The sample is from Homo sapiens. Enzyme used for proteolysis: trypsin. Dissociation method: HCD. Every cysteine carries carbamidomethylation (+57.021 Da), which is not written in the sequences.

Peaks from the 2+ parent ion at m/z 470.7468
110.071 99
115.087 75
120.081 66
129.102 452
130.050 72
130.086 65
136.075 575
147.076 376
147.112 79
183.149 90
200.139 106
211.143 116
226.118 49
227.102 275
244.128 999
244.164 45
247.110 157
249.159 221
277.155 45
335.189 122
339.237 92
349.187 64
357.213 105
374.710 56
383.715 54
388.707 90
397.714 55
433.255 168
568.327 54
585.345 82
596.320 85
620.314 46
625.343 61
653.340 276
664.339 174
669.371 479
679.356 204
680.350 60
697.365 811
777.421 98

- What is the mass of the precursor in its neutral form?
  A neutral mass of 939.479 Da follows from (m/z − 1.00728) × 2.

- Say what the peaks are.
  147.076 y1; 244.128 y2; 664.339 y5; 777.421 y6; 277.155 b2; 433.255 b3; 596.320 b4; 697.365 b5; 349.187 b5^2; 397.714 b6^2; 130.050 y1-NH3; 226.118 y2-H2O; 227.102 y2-NH3; 679.356 b5-H2O; 388.707 b6-H2O^2; 249.159 a2; 568.327 a4; 669.371 a5; 136.075 imm. Y

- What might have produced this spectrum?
  YLRYTPQ
Confidence: 99%

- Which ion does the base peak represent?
  m/z 244.128 is labelled y2, which refers to the last 2 residues (PQ), charge 1+.

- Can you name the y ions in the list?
  y1, y2, y5 and y6.